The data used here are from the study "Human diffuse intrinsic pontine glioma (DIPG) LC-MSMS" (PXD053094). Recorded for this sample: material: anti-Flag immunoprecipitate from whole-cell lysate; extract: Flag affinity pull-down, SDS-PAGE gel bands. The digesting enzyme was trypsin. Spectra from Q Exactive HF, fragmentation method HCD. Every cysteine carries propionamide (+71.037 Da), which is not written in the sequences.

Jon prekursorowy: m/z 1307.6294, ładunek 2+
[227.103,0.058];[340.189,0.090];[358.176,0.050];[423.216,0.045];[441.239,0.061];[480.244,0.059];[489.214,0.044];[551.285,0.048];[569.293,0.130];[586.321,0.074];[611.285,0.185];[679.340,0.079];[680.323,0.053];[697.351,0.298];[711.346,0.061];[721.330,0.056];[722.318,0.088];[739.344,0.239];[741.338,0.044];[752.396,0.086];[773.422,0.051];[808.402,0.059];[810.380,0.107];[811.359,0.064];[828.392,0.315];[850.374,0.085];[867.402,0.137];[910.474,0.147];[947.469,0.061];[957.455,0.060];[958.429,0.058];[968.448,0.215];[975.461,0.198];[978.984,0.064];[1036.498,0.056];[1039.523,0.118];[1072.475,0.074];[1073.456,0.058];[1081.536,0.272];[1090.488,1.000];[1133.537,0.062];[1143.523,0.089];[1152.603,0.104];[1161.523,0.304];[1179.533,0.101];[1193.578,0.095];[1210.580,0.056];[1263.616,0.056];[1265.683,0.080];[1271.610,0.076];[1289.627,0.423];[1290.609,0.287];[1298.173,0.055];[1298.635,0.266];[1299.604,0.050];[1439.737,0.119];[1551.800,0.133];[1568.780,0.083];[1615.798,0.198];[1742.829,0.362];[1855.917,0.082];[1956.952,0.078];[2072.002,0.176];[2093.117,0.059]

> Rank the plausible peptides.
{"EVSQVDTICECLLEHEEQVLR": "firm"}

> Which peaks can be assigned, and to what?
741.338 b7-H2O+ | 773.422 y6+ | 910.474 y7+ | 978.984 y15++ | 1036.498 y16++ | 1039.523 y8+ | 1152.603 y9+ | 1193.578 y19++ | 1265.683 y10+ | 1298.635 parent-H2O++ | 1439.737 y11+ | 1568.780 y12+ | 1742.829 y13+ | 1855.917 y14+ | 1956.952 y15+ | 2072.002 y16+